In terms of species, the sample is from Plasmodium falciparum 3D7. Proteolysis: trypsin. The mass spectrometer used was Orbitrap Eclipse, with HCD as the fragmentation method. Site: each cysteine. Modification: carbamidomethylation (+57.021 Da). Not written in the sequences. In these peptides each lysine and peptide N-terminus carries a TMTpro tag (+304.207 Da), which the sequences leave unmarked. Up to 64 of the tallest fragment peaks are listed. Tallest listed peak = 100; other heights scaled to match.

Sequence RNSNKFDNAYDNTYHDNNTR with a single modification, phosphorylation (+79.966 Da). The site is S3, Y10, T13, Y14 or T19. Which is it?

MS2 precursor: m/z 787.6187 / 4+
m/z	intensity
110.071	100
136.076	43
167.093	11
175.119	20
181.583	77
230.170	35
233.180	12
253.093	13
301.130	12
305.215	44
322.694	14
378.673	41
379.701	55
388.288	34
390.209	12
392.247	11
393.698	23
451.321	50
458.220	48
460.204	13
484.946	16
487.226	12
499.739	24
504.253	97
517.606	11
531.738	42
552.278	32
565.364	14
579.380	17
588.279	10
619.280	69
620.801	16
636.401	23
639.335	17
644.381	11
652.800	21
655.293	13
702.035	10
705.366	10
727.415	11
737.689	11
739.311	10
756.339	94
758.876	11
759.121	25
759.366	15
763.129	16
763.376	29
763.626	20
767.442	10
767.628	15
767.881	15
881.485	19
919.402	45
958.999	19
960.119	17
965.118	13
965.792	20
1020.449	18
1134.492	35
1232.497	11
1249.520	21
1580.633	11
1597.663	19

Site = S3; peptide = RNS(+79.97)NKFDNAYDNTYHDNNTR. A fit to b7+++ at 517.606 and y13 at 1597.663 is obtained with S3 and not with Y10. Fits S3, not T13: y9 at 1134.492, y10 at 1249.520 and y13 at 1597.663. Localization to S3 is in line with y7 at 919.402, y9 at 1134.492 and y10 at 1249.520; localization to Y14 is not.

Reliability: very high, 99%
Annotation: y1 at 175.119; y3 at 390.209; y4 at 504.253; y5 at 619.280; y6 at 756.339; y6++ at 378.673; y7 at 919.402; y7++ at 460.204; y8 at 1020.449; y9 at 1134.492; y10 at 1249.520; y13 at 1597.663; b7+++ at 517.606; y4-NH3 at 487.226; y6-NH3 at 739.311; y10-NH3 at 1232.497; y13-NH3 at 1580.633; b3-H3PO4 at 644.381; b3-H3PO4++ at 322.694; prec-H3PO4++++ at 763.129; internal-HD at 253.093; internal-YH at 301.130; H immonium at 110.071; Y immonium at 136.076; whole tag at 305.215; prec-H3PO4++++ isotope at 763.376; prec-H3PO4++++ 2nd isotope at 763.626